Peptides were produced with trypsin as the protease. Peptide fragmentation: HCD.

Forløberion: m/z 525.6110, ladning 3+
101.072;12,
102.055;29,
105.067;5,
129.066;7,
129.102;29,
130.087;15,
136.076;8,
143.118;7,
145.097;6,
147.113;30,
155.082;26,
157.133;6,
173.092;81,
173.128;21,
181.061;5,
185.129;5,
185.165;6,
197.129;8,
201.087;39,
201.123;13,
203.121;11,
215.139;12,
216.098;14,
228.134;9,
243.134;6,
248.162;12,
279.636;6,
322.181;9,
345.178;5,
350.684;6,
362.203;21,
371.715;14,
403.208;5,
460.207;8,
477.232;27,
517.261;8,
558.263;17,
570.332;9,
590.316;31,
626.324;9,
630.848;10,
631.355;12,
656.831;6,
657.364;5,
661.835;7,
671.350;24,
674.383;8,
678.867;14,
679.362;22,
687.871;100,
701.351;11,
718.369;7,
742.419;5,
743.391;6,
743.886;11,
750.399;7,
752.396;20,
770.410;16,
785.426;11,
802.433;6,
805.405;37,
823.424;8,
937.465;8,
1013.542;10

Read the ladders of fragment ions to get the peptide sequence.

A neutral mass of 1573.811 Da follows from the precursor at m/z 525.6110 with charge 3+.

Series: y; read from: C-terminus; start: water plus a proton (19.018):
y1 147.113: +128.095 = K
y2 248.162: +101.049 = T
y3 362.203: +114.041 = N
y4 477.232: +115.029 = D
y5 590.316: +113.084 = L/I
y6 718.369: +128.053 = Q
y7 805.405: +87.036 = S
From the last y ion to the intact peptide (MH+): 769.41 = an open gap

b fragments, read from the N-terminus, starting with one proton (1.007):
b2 201.087: +200.080 = a gap consistent with A + E
b ion 558.263: +357.176 = an open gap
b ion 671.350: +113.087 = L/I
b ion 770.410: +99.060 = V

Reading, N- to C-terminus: [200.080 Da][357.176 Da]LVSQLDNTK (unresolved stretches are given as masses). Any L could be I.

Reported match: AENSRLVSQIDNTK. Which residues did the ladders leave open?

Gap 200.080 -> AE (200.080)
Gap 357.176 -> NSR (357.176)
Total: 1573.806 Da calculated, 1573.811 Da from the precursor.

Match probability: 0.99
Peak identities: y1+ +K at 147.113; y2+ +T at 248.162; y3+ +N at 362.203; y4+ +D at 477.232; y5+ +I at 590.316; y6+ +Q at 718.369; y7+ +S at 805.405; y7++ at 403.208; y11++ at 630.848; y12++ +N at 687.871; y13++ +E at 752.396; b2+ +AE at 201.087; b5+ +NSR at 558.263; b5++ at 279.636; b6+ +L at 671.350; b7+ +V at 770.410; y1-H2O+ at 129.102; y1-NH3+ at 130.087; y3-NH3+ at 345.178; y4-NH3+ at 460.207; y6-NH3+ at 701.351; y6-H2O++ at 350.684; y12-H2O++ at 678.867; y12-NH3++ at 679.362; y13-H2O++ at 743.391; y13-NH3++ at 743.886; a2+ at 173.092; a7+ at 742.419; internal SQ at 216.098; imm(Q) at 101.072; imm(E) at 102.055; y11++ 13C at 631.355